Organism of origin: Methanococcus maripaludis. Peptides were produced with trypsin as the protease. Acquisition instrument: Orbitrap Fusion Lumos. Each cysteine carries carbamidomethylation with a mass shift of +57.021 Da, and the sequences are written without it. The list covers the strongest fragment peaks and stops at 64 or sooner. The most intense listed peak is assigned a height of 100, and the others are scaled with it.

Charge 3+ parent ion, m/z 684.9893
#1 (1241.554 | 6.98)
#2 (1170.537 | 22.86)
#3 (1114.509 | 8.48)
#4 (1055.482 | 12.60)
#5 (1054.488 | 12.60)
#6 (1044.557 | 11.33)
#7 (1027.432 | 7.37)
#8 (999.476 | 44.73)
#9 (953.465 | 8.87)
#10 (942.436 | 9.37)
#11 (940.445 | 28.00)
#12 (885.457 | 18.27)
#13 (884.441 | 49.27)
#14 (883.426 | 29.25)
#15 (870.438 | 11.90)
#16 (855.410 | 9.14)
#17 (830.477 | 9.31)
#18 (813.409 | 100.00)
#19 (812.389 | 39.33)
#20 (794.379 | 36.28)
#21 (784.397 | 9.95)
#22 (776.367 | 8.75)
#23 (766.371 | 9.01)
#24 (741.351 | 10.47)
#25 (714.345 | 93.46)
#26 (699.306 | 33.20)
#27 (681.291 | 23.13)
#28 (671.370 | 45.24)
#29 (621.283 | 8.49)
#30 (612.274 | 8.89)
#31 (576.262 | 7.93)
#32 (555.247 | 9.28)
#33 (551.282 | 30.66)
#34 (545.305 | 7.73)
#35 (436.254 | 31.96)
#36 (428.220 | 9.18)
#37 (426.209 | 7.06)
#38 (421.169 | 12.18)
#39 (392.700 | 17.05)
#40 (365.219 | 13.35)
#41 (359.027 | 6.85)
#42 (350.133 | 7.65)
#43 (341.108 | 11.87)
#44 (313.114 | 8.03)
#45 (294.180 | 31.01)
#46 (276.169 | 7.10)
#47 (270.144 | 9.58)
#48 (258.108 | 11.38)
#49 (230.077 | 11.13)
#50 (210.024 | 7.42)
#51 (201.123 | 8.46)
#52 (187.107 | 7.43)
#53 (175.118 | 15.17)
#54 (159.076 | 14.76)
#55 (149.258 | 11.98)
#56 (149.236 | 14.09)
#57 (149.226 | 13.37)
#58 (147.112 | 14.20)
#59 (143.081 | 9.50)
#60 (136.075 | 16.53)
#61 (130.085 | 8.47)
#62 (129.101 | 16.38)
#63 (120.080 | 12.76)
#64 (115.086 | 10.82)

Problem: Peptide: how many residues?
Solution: The peptide has 21 residues.

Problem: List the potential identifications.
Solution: AASSHTGSLAGNN(+0.98)AVYDAAFK, probability 0.95

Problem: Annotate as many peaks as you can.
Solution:
115.086 → a2+
120.080 → immonium F
129.101 → y1-H2O+
130.085 → y1-NH3+
136.075 → immonium Y
143.081 → b2+
147.112 → y1+
159.076 → internal-AS
201.123 → internal-SL
230.077 → internal-NN(+0.98)
258.108 → internal-DAA
276.169 → y2-H2O+
294.180 → y2+
350.133 → internal-YDA
365.219 → y3+
421.169 → internal-YDAA
436.254 → y4+
551.282 → y5+
555.247 → b6+
576.262 → b13-H2O++
612.274 → b7+
621.283 → y12++
681.291 → b8-H2O+
699.306 → b8+
714.345 → y6+
741.351 → y15-NH3++
784.397 → a9+
794.379 → b9-H2O+
812.389 → b9+
813.409 → y7+
883.426 → b10+
884.441 → y8+
940.445 → b11+
999.476 → y9+
1054.488 → b12+
1170.537 → y11+